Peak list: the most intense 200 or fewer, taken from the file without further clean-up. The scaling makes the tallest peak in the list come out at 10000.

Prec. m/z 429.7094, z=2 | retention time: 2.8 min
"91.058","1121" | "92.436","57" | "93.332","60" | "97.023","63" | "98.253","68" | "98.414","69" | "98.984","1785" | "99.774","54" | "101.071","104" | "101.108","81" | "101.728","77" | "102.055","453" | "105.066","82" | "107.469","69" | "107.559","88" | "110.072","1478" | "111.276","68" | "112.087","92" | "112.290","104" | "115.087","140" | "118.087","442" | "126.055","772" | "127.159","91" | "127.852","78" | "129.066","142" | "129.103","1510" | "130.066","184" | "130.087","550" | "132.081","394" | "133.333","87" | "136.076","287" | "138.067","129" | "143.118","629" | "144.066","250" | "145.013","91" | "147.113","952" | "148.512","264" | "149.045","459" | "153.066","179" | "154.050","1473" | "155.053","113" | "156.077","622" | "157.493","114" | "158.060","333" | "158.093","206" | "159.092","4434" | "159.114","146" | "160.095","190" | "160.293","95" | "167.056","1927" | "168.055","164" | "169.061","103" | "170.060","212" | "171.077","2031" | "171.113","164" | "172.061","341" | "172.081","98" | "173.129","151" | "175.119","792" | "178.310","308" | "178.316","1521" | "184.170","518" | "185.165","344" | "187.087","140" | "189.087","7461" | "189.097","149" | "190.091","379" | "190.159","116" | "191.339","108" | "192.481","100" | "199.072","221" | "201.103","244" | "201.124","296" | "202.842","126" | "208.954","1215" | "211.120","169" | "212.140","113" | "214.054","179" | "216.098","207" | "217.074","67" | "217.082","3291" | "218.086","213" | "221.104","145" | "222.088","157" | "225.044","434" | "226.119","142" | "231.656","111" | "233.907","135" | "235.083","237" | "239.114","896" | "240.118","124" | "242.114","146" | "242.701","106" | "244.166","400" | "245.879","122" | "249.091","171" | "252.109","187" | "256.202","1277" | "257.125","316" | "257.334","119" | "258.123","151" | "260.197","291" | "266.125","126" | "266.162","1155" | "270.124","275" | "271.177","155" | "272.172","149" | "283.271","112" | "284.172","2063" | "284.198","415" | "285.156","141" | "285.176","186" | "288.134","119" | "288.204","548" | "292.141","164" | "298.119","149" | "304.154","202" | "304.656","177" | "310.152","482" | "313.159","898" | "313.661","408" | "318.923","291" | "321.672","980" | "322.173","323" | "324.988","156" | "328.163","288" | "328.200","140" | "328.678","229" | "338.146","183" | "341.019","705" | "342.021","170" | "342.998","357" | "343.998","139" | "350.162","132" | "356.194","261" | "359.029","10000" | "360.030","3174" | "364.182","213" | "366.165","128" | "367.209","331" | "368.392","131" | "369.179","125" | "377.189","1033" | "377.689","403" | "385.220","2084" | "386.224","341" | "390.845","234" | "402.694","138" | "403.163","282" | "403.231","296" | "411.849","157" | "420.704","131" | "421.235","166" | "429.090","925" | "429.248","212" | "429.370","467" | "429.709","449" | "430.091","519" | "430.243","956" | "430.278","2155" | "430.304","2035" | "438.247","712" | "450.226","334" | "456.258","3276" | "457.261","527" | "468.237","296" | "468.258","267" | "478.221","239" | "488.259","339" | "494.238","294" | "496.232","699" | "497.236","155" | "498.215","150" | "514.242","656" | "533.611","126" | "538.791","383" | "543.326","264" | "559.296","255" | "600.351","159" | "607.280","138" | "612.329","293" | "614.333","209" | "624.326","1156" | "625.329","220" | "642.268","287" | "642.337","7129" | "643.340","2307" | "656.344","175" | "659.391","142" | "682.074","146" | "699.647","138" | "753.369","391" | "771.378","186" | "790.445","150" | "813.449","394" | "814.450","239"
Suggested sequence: SEWATHK [99%]
Mods: none; Formula: C38H55N11O12; Mass error: +1.3 ppm; Bonds covered: 6 of 6; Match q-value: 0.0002; From protein: Interleukin-6 receptor subunit beta (IL6ST, P40189); Position in protein: 162-168; Protein's organism: Homo sapiens; Residues whose order the peaks leave open: none
Peaks accounted for:
189.087 a2
642.337 y5
159.092 imm W
217.082 b2
456.258 y4
643.340 y5 13C
385.220 y3
284.172 y2
129.103 y1-H2O
110.072 imm H
624.326 y5-H2O
266.162 y2-H2O
377.189 y6-H2O++
321.672 y5++
147.113 y1
313.159 y5-NH3++
239.114 TH internal
438.247 y4-H2O
496.232 WATH internal
130.087 y1-NH3
457.261 y4 13C
310.152 ATH internal
102.055 imm E
429.709 precursor++
313.661 y5-NH3++ 13C
377.689 y6-H2O++ 13C
753.369 y6-H2O
190.091 a2 13C
386.224 y3 13C
367.209 y3-H2O
322.173 y5++ 13C
403.163 b3
199.072 b2-H2O
625.329 y5-H2O 13C
218.086 b2 13C
160.095 imm W 13C
285.176 y2 13C
771.378 y6
211.120 TH-CO internal
292.141 ATH-H2O internal
497.236 WATH internal 13C
258.123 WA internal
221.104 TH-H2O internal
420.704 precursor-H2O++
240.118 TH internal 13C
101.108 imm K

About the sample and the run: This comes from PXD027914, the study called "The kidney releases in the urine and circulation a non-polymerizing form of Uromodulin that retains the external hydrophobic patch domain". The sample is from Homo sapiens. The sample: method: Orbitrap Fusion Lumos, trypsin digest, EThcD. Enzyme used for proteolysis: trypsin. The fragments were produced by HCD.